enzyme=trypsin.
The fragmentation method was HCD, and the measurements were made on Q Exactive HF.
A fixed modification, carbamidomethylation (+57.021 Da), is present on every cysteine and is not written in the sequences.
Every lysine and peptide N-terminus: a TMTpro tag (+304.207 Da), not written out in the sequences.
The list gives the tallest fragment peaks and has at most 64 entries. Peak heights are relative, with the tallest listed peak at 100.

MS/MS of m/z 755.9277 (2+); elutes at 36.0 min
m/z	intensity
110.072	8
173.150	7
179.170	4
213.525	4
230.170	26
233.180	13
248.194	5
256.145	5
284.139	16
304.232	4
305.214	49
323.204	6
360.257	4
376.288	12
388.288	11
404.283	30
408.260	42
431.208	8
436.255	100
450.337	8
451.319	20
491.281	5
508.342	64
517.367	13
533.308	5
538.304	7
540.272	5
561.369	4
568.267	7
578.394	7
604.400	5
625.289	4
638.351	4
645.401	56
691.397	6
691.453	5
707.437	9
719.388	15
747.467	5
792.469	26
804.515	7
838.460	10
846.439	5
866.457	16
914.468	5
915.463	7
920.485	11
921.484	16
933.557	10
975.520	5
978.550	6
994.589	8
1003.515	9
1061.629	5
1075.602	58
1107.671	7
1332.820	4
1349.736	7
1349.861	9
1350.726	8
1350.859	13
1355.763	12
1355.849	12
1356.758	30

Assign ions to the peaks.
* 110.072 = immonium H
* 256.145 = int. PW-CO
* 284.139 = int. PW
* 305.214 = whole tag
* 408.260 = a1+
* 431.208 = int. PWF
* 436.255 = b1+
* 451.319 = y1+
* 508.342 = y2+
* 533.308 = b2+
* 538.304 = y6++
* 568.267 = int. PWFH
* 625.289 = int. PWFHG
* 645.401 = y3+
* 691.397 = a3+
* 719.388 = b3+
* 792.469 = y4+
* 838.460 = a4+
* 866.457 = b4+
* 975.520 = a5+
* 978.550 = y5+
* 1003.515 = b5+
* 1075.602 = y6+

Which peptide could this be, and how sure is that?
MPWFHGK
Confidence: 0.99

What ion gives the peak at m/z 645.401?
The ion y3+ accounts for m/z 645.401: the last 3 residues (HGK), charge 1+.

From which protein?
Megakaryocyte-associated tyrosine-protein kinase (MATK, P42679), residues 120 to 126 (shared; other genes: 2).

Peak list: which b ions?
b1, b2, b3, b4 and b5.

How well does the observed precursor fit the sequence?
The mass error is -0.2 ppm, as the calculated m/z is 755.9279.